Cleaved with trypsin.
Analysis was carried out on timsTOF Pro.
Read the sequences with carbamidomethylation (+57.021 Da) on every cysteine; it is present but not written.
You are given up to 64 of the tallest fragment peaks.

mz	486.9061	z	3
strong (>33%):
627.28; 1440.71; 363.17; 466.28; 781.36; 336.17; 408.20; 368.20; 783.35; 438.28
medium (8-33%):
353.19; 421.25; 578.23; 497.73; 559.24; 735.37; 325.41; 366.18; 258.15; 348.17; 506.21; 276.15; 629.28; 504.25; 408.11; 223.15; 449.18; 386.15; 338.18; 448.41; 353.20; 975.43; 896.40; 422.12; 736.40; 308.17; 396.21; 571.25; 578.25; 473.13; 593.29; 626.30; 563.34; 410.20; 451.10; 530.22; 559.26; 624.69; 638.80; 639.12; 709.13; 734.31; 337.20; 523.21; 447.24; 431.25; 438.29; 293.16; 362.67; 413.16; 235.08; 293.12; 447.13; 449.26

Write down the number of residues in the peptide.
A total of 13 residues.

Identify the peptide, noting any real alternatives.
  KSHIPDGPGYMEK: firm

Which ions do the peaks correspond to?
627.28 [y5+]; 466.28 [b4+]; 781.36 [y7+]; 336.17 [b3-NH3+]; 408.20 [b8-NH3++]; 368.20 [b7++]; 578.23 [internal PGYME]; 735.37 [b7+]; 258.15 [y2-H2O+]; 276.15 [y2+]; 353.20 [b3+]; 975.43 [y9-H2O+]; 896.40 [y8+]; 563.34 [b5+]; 362.67 [y6++]

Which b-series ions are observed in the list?
b3, b4, b5 and b7.

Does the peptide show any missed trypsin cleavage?
1: after K1.

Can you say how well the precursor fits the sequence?
That is an error of -0.6 ppm, since the calculated m/z is 486.9064.

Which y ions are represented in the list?
y2, y5, y6, y7 and y8.